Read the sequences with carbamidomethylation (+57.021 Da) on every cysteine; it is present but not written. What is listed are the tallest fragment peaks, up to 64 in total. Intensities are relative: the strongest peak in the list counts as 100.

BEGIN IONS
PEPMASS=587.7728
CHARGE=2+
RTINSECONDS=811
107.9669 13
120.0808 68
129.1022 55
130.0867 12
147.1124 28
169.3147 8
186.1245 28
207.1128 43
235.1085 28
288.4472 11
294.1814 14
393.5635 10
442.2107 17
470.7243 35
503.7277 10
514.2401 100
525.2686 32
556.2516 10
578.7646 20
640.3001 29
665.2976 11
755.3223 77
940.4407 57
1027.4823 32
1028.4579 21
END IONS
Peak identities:
y1	147.1124
y2	294.1814
y5	525.2686
y6	640.3001
y7	755.3223
y8^2	442.2107
y9	940.4407
y9^2	470.7243
y10	1027.4823
y10^2	514.2401
b2	235.1085
y1-H2O	129.1022
y1-NH3	130.0867
a2	207.1128
precursor-H2O^2	578.7646
int GK	186.1245
immonium F	120.0808
Proposed sequence: FSGKDDGSSFK
Estimated probability: 99%
Elemental formula: C51H75N13O19
Calculated mass: 1173.5302 Da
Precursor mass error: +0.7 ppm
Protein match: Replication factor C subunit 1 (RFC1, P35251)
Species: Homo sapiens

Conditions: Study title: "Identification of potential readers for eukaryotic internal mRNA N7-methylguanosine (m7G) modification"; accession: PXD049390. Species sampled: Homo sapiens. The study looks for proteins that preferentially bind internal N7-methylguanosine (m7G) in mRNA. Biotinylated in vitro transcribed RNA probes carrying unmodified G or m7G were incubated with HepG2 cell lysate, and the streptavidin pull-downs were analysed by gel-fractionated protein mass spectrometry, one sample per probe split into 10 gel bands. The sample: strain: HepG2; material: cell lysate; extract: biotinylated RNA probe streptavidin pull-down; fraction: gel band 02. Digestion enzyme: trypsin. Spectra from Orbitrap Fusion Lumos.